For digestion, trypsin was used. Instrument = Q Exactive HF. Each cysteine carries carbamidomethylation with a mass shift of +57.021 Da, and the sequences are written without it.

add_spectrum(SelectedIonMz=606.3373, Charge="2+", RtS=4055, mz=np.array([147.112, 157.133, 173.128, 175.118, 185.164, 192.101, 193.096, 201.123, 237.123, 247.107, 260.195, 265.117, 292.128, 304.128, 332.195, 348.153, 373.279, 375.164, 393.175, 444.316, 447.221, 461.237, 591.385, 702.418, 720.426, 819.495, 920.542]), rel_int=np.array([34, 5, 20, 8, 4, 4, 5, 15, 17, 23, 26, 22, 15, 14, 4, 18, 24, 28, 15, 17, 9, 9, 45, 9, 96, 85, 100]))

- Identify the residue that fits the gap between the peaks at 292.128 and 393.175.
  A gap of 101.047 fits threonine (T), residue mass 101.048.

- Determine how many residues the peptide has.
  11 residues.

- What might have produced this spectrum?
  1) AGYTVEFALIK	almost certain

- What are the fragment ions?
    920.542 y8
  720.426 y6
  819.495 y7
  591.385 y5
  147.112 y1
  375.164 b4-H2O
  260.195 y2
  373.279 y3
  247.107 internal YT-H2O
  265.117 internal YT
  173.128 internal TV-CO
  348.153 internal EFA
  237.123 internal YT-CO
  444.316 y4
  393.175 b4
  201.123 internal TV
  292.128 b3
  447.221 internal VEFA
  461.237 internal EFAL
  702.418 y6-H2O
  332.195 internal FAL

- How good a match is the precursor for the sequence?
  Against the calculated m/z of 606.3372, the error is +0.2 ppm.

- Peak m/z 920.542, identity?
  Identity of m/z 920.542: y8 - the last 8 residues (TVEFALIK), charge 1+.